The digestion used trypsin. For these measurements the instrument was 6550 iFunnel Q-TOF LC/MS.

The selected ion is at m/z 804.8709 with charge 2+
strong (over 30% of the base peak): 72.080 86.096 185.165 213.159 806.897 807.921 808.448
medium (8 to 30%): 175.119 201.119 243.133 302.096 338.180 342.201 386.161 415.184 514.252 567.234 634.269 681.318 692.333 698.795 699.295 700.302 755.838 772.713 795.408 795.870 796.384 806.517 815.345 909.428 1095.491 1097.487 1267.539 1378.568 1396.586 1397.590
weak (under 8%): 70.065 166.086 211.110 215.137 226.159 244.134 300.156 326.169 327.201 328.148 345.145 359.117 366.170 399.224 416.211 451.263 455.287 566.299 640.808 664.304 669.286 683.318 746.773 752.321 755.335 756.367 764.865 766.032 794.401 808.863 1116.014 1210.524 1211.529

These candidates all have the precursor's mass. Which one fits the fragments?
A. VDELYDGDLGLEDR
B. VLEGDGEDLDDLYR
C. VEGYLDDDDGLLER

B fits best. b and y ions matched in the spectrum: 2 for A, 20 for B and 2 for C.

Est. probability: 0.99
Peak identities:
m/z 72.080: immonium V
m/z 86.096: immonium L/I
m/z 175.119: y1
m/z 185.165: a2
m/z 213.159: b2
m/z 215.137: internal LE-CO
m/z 243.133: internal LE
m/z 300.156: internal LEG
m/z 302.096: internal EGD
m/z 338.180: y2
m/z 342.201: b3
m/z 359.117: internal EGDG
m/z 399.224: b4
m/z 415.184: internal LEGD
m/z 451.263: y3
m/z 514.252: b5
m/z 566.299: y4
m/z 634.269: y11²⁺
m/z 681.318: y5
m/z 698.795: y12²⁺
m/z 699.295: y12²⁺ M+1
m/z 700.302: b7
m/z 755.335: y13²⁺
m/z 755.838: y13²⁺ M+1
m/z 794.401: y6
m/z 795.870: parent-H2O²⁺
m/z 815.345: b8
m/z 909.428: y7
m/z 1095.491: y9
m/z 1210.524: y10
m/z 1211.529: y10 M+1
m/z 1267.539: y11
m/z 1378.568: y12-H2O
m/z 1396.586: y12
m/z 1397.590: y12 M+1